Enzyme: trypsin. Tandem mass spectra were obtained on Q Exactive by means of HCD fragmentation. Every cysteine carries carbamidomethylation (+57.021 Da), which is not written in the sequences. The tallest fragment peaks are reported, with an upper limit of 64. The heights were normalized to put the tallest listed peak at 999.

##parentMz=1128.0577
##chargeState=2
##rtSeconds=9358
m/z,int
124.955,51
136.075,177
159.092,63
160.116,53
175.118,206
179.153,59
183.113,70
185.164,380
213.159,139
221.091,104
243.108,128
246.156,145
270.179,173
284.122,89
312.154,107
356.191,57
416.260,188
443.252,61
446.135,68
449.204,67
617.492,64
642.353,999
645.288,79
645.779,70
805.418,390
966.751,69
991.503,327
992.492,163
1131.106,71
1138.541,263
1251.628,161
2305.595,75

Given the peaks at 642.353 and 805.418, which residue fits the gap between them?
With a residue mass of 163.063, tyrosine (Y) matches the gap of 163.065.

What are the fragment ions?
136.075 [immonium Y], 159.092 [immonium W], 175.118 [y1], 185.164 [a2], 213.159 [b2], 221.091 [internal GY], 243.108 [internal NQ], 246.156 [y2], 270.179 [b3], 284.122 [internal PEG], 356.191 [internal NQL], 416.260 [y4], 449.204 [internal IGYD], 642.353 [y6], 645.288 [b6-H2O], 805.418 [y7], 991.503 [y8]

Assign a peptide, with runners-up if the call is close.
1. VIGYDDVNQLFWYPEGIAR 99%